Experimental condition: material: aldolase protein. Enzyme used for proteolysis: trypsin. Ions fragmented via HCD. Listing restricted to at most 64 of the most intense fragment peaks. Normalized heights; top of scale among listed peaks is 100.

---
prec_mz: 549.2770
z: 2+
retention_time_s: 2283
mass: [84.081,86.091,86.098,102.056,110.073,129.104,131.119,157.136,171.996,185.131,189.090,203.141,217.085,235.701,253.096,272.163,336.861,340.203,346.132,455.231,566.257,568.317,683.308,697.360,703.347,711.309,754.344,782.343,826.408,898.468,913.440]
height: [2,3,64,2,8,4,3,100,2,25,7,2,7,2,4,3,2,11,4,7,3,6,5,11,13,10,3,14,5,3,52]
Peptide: AISEELDHAL
Probability: 0.99
Runners-up: nothing close
Formula: C47H76N12O18; Explained intensity: 82%; Bond coverage: 7 of 9; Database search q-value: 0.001; Order not shown by the fragments: A1-I2, A9-L10
Peak identities: 203.141: y2 | 340.203: y3 | 455.231: y4 | 568.317: y5 | 697.360: y6 | 826.408: y7 | 913.440: y8 | 185.131: b2 | 272.163: b3 | 157.136: a2 | 189.090: int SE-CO | 217.085: int SE | 253.096: int DH | 346.132: int SEE | 86.098: L/I immonium | 102.056: E immonium | 110.073: H immonium